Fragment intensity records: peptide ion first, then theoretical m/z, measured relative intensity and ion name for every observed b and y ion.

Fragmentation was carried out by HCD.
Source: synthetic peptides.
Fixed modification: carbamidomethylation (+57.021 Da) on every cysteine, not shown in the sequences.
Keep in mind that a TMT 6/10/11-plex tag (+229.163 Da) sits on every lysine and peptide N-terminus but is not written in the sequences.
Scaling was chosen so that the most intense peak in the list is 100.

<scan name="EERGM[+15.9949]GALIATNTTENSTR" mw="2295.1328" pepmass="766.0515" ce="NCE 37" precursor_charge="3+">
<mzs>175.119 276.167 322.682 351.193 359.213 363.199 453.221 477.242 488.255 488.740 545.282 601.824 606.284 637.342 687.866 707.332 795.411 808.380 845.935 910.456 922.422 969.471 1023.470 1061.518 1089.556 1094.507 1207.591 1320.675 1448.734</mzs>
<intensities>50.00 9.09 18.18 9.09 18.18 13.64 13.64 59.08 13.64 27.27 50.00 50.00 27.27 36.35 22.73 63.62 4.54 63.62 4.54 4.54 72.71 4.54 95.46 9.09 9.09 100.00 27.27 4.54 9.09</intensities>
<ion>"y1" "y2" "b3^2" "b4^2" "b1" "y3" "b6^2" "y4" "b2" "b7^2" "b8^2" "b9^2" "y5" "b10^2" "b11^2" "y6" "b13^2" "y7" "b14^2" "b15^2" "y8" "y18^2" "y9" "b18^2" "b8" "y10" "y11" "y12" "y14"</ion>
</scan>

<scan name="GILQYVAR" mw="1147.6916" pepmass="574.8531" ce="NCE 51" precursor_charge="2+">
<mzs>175.119 246.156 287.192 345.224 400.276 508.288 513.360 636.346 641.418 749.430 804.482</mzs>
<intensities>77.00 17.00 54.00 5.00 100.00 7.00 85.01 3.00 62.99 5.00 4.00</intensities>
<ion>"y1" "y2" "b1" "y3" "b2" "y4" "b3" "y5" "b4" "y6" "b5"</ion>
</scan>

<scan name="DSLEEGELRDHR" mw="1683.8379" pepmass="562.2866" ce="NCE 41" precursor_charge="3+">
<mzs>175.119 312.178 345.197 348.699 427.205 432.229 441.731 506.252 545.313 629.827 670.831 674.356 687.341 755.870 803.398 860.420 989.462</mzs>
<intensities>52.98 100.00 11.00 7.00 4.00 18.01 2.00 2.00 18.99 9.00 3.00 21.00 31.01 4.00 9.00 10.00 11.00</intensities>
<ion>"y1" "y2" "b1" "y5^2" "y3" "b2" "y7^2" "y8^2" "b3" "b9^2" "y11^2" "b4" "b10^2" "b11^2" "b5" "b6" "b7"</ion>
</scan>

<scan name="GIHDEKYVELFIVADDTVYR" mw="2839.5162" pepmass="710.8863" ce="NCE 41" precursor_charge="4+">
<mzs>175.119 269.171 287.192 326.684 338.182 380.226 391.206 400.276 434.580 437.251 467.603 510.617 537.335 538.298 548.312 569.835 651.366 652.362 653.325 700.901 765.422 768.352 781.404 821.964 839.389 895.498 938.458 1051.542 1198.610</mzs>
<intensities>31.01 14.00 5.00 21.00 8.00 68.02 16.00 17.00 64.01 6.00 27.00 68.99 8.00 34.01 12.00 18.99 27.00 24.00 35.01 26.00 100.00 26.00 5.00 42.99 50.98 22.00 34.01 8.00 3.00</intensities>
<ion>"y1" "b3^2" "b1" "b4^2" "y2" "b6^3" "b5^2" "b2" "b7^3" "y3" "b8^3" "b9^3" "b3" "y4" "b10^3" "b6^2" "b7^2" "b4" "y5" "b8^2" "b9^2" "y6" "b5" "b10^2" "y7" "b11^2" "y8" "y9" "y10"</ion>
</scan>

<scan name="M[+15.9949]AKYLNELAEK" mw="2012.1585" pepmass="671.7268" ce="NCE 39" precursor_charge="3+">
<mzs>376.276 377.206 403.254 484.786 505.318 541.328 576.355 598.349 662.870 689.440 719.412 754.931 783.469 818.482 818.987 932.525 1045.609 1208.672 1636.967</mzs>
<intensities>85.99 8.00 6.00 12.00 60.99 8.00 100.00 12.00 29.00 60.01 8.00 6.00 17.00 50.00 41.99 34.01 12.00 7.00 4.00</intensities>
<ion>"y1" "b1" "b3^2" "b4^2" "y2" "b5^2" "y3" "b6^2" "b7^2" "y4" "b8^2" "b9^2" "y9^2" "y5" "y10^2" "y6" "y7" "y8" "y10"</ion>
</scan>

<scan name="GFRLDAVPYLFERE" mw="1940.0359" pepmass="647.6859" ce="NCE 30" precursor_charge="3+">
<mzs>148.060 295.684 304.162 352.226 409.740 433.204 445.258 477.240 494.793 543.319 580.273 624.851 681.393 693.357 754.927 819.448 856.420 889.509 953.473 988.578 1052.541 1123.578</mzs>
<intensities>1.00 7.00 11.00 1.00 100.00 2.00 18.01 14.00 30.00 5.00 6.00 16.00 18.01 7.00 4.00 7.00 4.00 2.00 23.00 4.00 3.00 13.00</intensities>
<ion>"y1" "b3^2" "y2" "b4^2" "b5^2" "y3" "b6^2" "y7^2" "b7^2" "b8^2" "y4" "b9^2" "b10^2" "y5" "b11^2" "b12^2" "y6" "b6" "y7" "b7" "y8" "y9"</ion>
</scan>

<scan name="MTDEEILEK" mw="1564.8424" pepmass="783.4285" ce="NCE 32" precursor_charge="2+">
<mzs>361.211 376.276 462.258 505.318 577.285 618.402 706.328 731.486 835.370 860.529 948.455 989.572 1061.539 1104.599 1190.581 1205.646</mzs>
<intensities>52.00 77.98 20.00 49.00 100.00 54.00 29.00 35.01 75.00 21.00 56.01 54.00 34.01 17.00 34.01 37.01</intensities>
<ion>"b1" "y1" "b2" "y2" "b3" "y3" "b4" "y4" "b5" "y5" "b6" "y6" "b7" "y7" "b8" "y8"</ion>
</scan>

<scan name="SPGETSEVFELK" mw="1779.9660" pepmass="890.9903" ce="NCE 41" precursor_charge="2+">
<mzs>317.202 376.276 471.276 489.360 600.319 618.402 701.367 765.471 788.399 864.539 917.441 993.582 1016.510 1080.614 1163.578 1181.661 1292.621 1367.726 1405.705 1464.778</mzs>
<intensities>100.00 81.98 9.00 60.01 26.00 28.00 14.00 47.00 16.00 18.01 52.00 4.00 22.00 11.00 9.00 8.00 12.00 4.00 2.00 11.00</intensities>
<ion>"b1" "y1" "b3" "y2" "b4" "y3" "b5" "y4" "b6" "y5" "b7" "y6" "b8" "y7" "b9" "y8" "b10" "y10" "b11" "y11"</ion>
</scan>

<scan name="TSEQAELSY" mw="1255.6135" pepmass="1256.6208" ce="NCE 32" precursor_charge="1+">
<mzs>269.113 331.218 418.250 547.292 675.351 746.388 875.431 988.515 1075.547</mzs>
<intensities>1.00 12.00 10.00 34.01 50.98 43.99 100.00 37.99 18.01</intensities>
<ion>"y2" "b1" "b2" "b3" "b4" "b5" "b6" "b7" "b8"</ion>
</scan>

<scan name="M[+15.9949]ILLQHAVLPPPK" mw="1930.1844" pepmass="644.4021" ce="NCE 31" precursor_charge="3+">
<mzs>237.168 285.694 334.221 376.276 473.328 490.290 491.291 526.810 544.345 570.381 576.344 603.374 632.886 667.434 716.458 780.518 844.516 879.586 950.624 981.575 1052.612 1087.682 1151.681 1264.765</mzs>
<intensities>1.00 11.00 23.00 9.00 25.00 1.00 47.00 91.02 13.00 33.01 62.99 4.00 18.01 100.00 6.00 18.01 23.00 4.00 2.00 2.00 1.00 2.00 2.00 3.00</intensities>
<ion>"y2^2" "y3^2" "y4^2" "y1" "y2" "b2" "b6^2" "b7^2" "y8^2" "y3" "b8^2" "b3" "b9^2" "y4" "b4" "y5" "b5" "y6" "y7" "b6" "b7" "y8" "b8" "b9"</ion>
</scan>